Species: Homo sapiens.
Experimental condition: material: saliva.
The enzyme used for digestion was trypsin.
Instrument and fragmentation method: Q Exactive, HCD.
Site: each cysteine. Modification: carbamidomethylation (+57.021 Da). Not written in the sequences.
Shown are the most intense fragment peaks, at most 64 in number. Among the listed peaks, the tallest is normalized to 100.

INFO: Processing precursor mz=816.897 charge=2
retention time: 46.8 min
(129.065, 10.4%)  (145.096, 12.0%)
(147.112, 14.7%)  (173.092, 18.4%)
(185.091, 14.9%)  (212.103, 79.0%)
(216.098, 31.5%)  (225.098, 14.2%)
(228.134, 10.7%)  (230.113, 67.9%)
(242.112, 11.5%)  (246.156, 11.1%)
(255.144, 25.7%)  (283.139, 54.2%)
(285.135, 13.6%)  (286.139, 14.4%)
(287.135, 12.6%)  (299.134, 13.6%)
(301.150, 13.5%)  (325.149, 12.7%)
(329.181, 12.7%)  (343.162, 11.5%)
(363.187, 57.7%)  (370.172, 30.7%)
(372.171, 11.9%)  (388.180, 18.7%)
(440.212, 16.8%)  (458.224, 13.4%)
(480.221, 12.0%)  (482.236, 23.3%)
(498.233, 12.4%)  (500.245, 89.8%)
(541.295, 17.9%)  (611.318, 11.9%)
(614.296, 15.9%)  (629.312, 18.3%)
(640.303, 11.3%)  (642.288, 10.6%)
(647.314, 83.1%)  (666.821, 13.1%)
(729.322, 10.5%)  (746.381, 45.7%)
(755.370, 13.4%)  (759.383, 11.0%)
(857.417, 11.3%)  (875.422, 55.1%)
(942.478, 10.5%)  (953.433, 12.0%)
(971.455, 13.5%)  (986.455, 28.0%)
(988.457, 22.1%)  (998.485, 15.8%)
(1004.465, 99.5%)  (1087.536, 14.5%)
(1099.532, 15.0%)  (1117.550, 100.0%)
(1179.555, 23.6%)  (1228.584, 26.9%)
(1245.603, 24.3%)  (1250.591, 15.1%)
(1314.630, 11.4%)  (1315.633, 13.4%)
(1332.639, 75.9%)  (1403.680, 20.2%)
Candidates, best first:
#1 GATASQLEEVFHSEK | 0.99
Modifications: none
Molecular formula: C70H109N19O26
Calculated mass: 1631.7791 Da
Matched intensity: 76%
Backbone bonds with an ion: 12 of 14
Taxon: Homo sapiens
Fragment annotation: y1 = 147.112; y3 = 363.187; y4 = 500.245; y5 = 647.314; y6 = 746.381; y7 = 875.422; y8 = 1004.465; y9 = 1117.550; y10 = 1245.603; y11 = 1332.639; y11++ = 666.821; y12 = 1403.680; b2 = 129.065; b3 = 230.113; b4 = 301.150; b5 = 388.180; y4-H2O = 482.236; y7-H2O = 857.417; y8-H2O = 986.455; y9-H2O = 1099.532; y10-NH3 = 1228.584; y10-H2O++ = 614.296; y11-H2O = 1314.630; b3-H2O = 212.103; b4-H2O = 283.139; b5-H2O = 370.172; b6-H2O = 498.233; b7-H2O = 611.318; internal AT-CO = 145.096; internal AT = 173.092; internal SQ = 216.098; internal HS = 225.098; internal FH = 285.135; internal ASQ = 287.135; internal SQL = 329.181; internal SQLE = 458.224; y11-H2O isotope = 1315.633
Likely co-fragmented peptide: LGDVYVNDAFGTAHR (2+), giving b3 = 286.139; y7 = 759.383; y9 = 988.457; y11 = 1250.591